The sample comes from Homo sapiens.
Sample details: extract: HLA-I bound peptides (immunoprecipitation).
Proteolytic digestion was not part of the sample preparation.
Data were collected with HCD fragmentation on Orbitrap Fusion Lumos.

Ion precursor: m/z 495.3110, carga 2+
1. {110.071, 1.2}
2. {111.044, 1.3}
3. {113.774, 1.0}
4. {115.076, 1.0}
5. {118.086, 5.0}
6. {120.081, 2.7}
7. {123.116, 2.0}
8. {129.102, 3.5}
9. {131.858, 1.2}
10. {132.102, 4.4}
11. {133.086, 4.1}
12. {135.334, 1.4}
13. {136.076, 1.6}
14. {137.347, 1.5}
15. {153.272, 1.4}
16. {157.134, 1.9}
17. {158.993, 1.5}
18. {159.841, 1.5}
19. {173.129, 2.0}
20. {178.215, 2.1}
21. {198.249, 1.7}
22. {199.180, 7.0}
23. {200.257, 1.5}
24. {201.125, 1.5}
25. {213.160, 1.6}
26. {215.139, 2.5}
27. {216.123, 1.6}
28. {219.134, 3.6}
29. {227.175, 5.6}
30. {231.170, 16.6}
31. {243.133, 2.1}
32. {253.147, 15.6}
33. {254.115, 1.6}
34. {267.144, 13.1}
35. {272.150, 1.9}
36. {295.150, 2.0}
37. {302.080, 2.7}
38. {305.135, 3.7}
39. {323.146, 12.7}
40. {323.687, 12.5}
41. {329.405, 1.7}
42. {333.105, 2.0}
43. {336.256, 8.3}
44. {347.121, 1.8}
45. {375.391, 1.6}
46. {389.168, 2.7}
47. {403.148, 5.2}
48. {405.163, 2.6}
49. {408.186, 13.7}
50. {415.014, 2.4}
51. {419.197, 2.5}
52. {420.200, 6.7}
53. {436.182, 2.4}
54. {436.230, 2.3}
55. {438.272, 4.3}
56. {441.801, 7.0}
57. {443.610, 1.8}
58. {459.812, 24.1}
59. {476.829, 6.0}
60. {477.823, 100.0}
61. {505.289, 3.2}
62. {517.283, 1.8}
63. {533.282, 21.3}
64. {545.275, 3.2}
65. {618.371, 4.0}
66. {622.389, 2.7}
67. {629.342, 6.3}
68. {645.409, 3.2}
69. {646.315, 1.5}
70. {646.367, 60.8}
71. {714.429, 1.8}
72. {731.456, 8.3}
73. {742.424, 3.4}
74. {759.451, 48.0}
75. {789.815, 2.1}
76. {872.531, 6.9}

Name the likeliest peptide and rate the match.
HANPILLLV
Confidence in the match: 99%
Not ruled out: none

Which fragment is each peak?
110.071 = imm H | 118.086 = y1 | 199.180 = IL-CO internal | 213.160 = y2-H2O | 227.175 = IL internal | 231.170 = y2 | 267.144 = b5 2+ | 295.150 = a3 | 305.135 = b3-H2O | 323.146 = b3 | 323.687 = b6 2+ | 420.200 = b4 | 438.272 = NPIL internal | 505.289 = a5 | 533.282 = b5 | 618.371 = a6 | 629.342 = b6-NH3 | 646.367 = b6 | 731.456 = a7 | 742.424 = b7-NH3 | 759.451 = b7 | 872.531 = b8

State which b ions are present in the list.
b3, b4, b5, b6, b7 and b8.

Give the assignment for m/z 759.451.
Peak m/z 759.451 -> b7: the first 7 residues (HANPILL), charge 1+.